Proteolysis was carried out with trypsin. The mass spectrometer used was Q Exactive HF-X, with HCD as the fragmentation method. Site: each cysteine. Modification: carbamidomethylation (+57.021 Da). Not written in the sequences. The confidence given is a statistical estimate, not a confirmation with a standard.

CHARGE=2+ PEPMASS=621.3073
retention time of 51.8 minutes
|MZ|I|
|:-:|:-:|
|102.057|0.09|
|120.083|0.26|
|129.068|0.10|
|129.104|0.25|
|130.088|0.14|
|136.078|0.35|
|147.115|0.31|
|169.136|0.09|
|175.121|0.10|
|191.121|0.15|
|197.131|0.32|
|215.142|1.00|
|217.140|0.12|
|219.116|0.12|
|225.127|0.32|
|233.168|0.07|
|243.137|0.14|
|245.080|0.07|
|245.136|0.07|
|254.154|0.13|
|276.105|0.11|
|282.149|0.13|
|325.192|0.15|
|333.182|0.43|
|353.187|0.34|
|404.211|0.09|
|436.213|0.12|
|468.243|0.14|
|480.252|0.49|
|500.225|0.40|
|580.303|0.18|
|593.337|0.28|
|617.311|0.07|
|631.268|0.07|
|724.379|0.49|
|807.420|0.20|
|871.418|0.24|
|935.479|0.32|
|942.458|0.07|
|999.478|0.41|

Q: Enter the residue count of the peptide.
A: The peptide has 11 residues.

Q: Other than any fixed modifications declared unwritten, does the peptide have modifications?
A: Yes, modified as follows: oxidation on M5.

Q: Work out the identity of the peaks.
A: 102.057 is a1 | 120.083 is F immonium | 129.068 is int GA | 129.104 is y1-H2O | 130.088 is y1-NH3 | 147.115 is y1 | 215.142 is a2 | 217.140 is int ML-CO | 225.127 is b2-H2O | 243.137 is b2 | 245.136 is int ML | 276.105 is int GAM(+15.99) | 282.149 is b3-H2O | 333.182 is y3 | 353.187 is b4-H2O | 404.211 is y7-CH4SO++ | 436.213 is y7++ | 480.252 is y4 | 500.225 is b5-H2O | 593.337 is y5 | 631.268 is b6-H2O | 724.379 is y6 | 807.420 is y7-CH4SO | 871.418 is y7 | 935.479 is y9-CH4SO | 942.458 is y8 | 999.478 is y9

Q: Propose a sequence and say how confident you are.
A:
  ELGAM(+15.99)MLFGEK 99%

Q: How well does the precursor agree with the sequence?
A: The calculated m/z comes out at 621.2989, for an error of +13.6 ppm.

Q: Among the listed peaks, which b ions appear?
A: b2.

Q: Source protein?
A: Alanine--tRNA ligase (alaS, A0A1D2KAI1, Brochothrix thermosphacta), residues 644 to 654.